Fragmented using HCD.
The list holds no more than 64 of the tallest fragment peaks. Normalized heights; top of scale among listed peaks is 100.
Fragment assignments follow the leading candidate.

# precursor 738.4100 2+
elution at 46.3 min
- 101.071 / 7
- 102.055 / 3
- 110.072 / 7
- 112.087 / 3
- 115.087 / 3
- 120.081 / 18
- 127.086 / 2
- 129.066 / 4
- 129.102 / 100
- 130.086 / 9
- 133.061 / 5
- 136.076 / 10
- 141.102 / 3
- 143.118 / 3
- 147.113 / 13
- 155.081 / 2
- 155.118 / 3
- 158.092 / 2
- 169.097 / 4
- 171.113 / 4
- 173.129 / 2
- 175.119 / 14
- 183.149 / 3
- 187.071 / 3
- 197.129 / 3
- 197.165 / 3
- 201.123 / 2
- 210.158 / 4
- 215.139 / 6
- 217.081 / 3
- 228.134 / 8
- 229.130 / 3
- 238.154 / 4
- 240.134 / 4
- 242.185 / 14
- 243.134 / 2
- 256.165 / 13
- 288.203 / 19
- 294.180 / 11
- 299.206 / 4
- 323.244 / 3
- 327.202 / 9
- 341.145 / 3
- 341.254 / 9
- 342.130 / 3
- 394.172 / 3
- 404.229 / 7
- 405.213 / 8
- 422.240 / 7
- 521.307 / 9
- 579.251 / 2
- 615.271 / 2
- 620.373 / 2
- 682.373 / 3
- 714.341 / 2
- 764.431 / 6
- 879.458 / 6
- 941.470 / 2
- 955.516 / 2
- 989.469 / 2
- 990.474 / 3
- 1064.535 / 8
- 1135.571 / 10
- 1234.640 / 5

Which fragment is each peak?
101.071,imm(Q)
120.081,imm(F)
129.102,y1-H2O
130.086,y1-NH3
147.113,y1
228.134,VAG internal
242.185,b2
294.180,y2
299.206,KVA internal
323.244,b3-H2O
327.202,VVQ internal
341.254,b3
404.229,y3-H2O
405.213,y3-NH3
422.240,y3
521.307,y4
620.373,y5
764.431,y7
879.458,y8
955.516,b10
1064.535,y10
1135.571,y11
1234.640,y12

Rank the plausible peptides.
#1 LKVAGQDGSVVQFK 90%